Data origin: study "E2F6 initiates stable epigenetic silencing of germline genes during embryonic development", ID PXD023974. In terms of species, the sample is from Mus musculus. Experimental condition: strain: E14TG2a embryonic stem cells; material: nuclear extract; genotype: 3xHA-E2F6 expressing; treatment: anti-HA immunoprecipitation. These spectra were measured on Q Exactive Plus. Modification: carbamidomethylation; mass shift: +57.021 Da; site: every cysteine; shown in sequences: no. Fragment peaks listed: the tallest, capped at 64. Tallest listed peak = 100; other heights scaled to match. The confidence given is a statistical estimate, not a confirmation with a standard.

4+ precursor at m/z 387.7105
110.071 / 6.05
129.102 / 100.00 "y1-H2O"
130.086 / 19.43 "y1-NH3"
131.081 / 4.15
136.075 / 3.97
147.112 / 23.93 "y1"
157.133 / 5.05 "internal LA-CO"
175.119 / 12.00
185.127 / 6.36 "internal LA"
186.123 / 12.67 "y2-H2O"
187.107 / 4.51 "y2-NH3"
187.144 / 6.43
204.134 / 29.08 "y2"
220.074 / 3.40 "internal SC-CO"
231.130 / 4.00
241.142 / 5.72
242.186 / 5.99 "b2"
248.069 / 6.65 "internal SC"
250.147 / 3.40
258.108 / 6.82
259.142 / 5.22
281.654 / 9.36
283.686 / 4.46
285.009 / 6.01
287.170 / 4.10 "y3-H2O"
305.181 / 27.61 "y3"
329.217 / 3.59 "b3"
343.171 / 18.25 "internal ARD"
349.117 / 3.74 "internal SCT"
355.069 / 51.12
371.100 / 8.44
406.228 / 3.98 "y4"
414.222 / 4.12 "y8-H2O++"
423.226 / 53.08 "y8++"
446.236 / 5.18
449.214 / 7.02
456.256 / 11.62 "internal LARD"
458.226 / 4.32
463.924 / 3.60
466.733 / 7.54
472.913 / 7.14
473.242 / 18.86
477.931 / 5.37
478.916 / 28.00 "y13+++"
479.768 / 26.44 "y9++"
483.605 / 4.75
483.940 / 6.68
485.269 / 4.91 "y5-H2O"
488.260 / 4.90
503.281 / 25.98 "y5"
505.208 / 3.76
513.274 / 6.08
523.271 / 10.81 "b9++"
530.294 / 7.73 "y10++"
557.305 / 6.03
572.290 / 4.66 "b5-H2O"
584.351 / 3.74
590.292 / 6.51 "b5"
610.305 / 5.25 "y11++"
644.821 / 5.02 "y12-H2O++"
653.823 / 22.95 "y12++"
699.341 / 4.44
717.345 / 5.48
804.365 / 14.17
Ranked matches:
- IKSCTLARDPTTGK [99%]
PTMs: only the fixed ones | Calculated mass: 1546.8137 Da | Intensity explained: 66% | Cleavages seen: 11 of 13 | From protein: Poly(U)-binding-splicing factor PUF60 (Puf60, Q3UEB3) | Neutral mass: 1546.813 Da